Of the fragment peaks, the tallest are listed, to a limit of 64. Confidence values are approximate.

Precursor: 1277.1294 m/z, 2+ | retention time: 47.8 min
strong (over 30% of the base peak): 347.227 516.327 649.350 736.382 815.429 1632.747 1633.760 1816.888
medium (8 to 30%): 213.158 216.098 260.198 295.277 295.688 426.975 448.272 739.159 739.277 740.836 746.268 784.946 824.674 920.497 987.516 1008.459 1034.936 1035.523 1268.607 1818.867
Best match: VLFRPSDTANSSNQDALSSNTSLK selected as M+1, 90%
Chemical formula: C106H174N32O41
Calculated mass: 2551.2514 Da
Matched intensity: 77%
Backbone bonds with an ion: 11 of 23
Precursor neutral mass: 2552.244 Da (M+1 peak)
Residues whose order the peaks leave open: V1-L2, F3-R4, P5-D7, T8-A9, N10-Q14, A16-L17, S19-N20, L23-K24
Assigned peaks: 213.16 [b2], 216.10 [internal NT], 260.20 [y2], 347.23 [y3], 448.27 [y4], 516.33 [b4], 649.35 [y6], 736.38 [y7], 815.43 [b7], 920.50 [y9], 987.52 [b9], 1035.52 [y10], 1632.75 [b15], 1633.76 [b15 isotope], 1816.89 [b17]

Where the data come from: Source species: Homo sapiens. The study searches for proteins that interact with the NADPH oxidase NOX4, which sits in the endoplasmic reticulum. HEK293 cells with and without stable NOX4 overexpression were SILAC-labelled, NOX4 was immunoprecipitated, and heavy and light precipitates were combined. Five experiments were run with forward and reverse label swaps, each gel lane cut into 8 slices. Recorded for this sample: strain: HEK293; material: NOX4 co-immunoprecipitate from cell lysate; treatment: bait: anti-NOX4 antibody; mixed: NOX4 overexpressing versus control HEK293 cells; fraction: gel slice 02. Enzymatic digestion was performed using trypsin. Fragmentation was carried out by HCD.